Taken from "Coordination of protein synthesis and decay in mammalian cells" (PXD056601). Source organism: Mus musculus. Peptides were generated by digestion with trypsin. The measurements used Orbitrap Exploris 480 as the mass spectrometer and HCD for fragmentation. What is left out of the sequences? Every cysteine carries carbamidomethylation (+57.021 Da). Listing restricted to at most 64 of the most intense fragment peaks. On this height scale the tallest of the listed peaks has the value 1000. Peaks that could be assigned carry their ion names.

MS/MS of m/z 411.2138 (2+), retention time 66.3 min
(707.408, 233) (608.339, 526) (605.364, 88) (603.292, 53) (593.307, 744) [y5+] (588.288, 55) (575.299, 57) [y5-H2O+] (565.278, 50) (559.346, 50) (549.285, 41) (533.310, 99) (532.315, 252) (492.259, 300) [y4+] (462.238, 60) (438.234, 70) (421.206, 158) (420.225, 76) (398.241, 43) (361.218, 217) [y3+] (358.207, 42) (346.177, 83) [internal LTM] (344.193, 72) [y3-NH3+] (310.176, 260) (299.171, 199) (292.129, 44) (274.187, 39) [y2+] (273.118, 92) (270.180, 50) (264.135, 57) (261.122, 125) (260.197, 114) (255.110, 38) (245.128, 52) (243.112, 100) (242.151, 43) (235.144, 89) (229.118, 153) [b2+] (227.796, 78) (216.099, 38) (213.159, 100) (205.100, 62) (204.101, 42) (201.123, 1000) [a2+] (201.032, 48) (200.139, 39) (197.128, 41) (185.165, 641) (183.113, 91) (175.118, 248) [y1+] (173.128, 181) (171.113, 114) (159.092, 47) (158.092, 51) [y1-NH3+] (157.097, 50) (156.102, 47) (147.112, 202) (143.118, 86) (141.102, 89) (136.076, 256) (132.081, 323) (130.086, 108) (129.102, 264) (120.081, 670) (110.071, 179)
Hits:
#1 DLTMSVR - 98%
Modifications: none
Molecular formula: C33H60N10O12S
Backbone bonds with an ion: 5 of 6
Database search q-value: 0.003
From protein: Mixed lineage kinase domain-like protein (Mlkl, Q9D2Y4)
Observed mass: 820.413 Da